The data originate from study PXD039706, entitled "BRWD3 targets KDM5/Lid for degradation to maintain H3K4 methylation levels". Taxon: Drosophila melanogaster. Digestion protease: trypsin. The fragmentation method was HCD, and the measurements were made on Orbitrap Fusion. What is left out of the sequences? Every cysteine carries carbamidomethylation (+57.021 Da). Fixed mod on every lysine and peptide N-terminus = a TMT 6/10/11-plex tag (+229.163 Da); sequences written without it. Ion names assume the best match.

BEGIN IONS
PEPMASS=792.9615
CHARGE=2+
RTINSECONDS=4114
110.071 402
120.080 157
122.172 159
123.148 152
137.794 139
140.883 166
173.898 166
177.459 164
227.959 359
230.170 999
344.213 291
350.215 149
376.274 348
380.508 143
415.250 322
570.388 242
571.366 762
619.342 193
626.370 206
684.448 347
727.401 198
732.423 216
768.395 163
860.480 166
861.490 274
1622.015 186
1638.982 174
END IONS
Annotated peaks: {"376.274": "y1 +K", "626.370": "y3 +SY", "344.213": "b1 +N", "415.250": "b2 +A", "619.342": "b4 +FG", "732.423": "b5 +L", "860.480": "b6 +Q", "120.080": "imm. F", "230.170": "whole tag"}
Candidate: NAFGLQVSYK, probability 0.99
PTMs: only the fixed ones; Molecular formula: C68[13C]8H119N15[15N]2O19; Monoisotopic mass: 1583.9077 Da; Mass error: +0.5 ppm; Matched intensity: 40%; Cleavages seen: 7 of 9; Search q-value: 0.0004; Source protein: Large ribosomal subunit protein uL29m (mRpL47, Q8T3V6); Residues: 166-175; Measured neutral mass: 1583.908 Da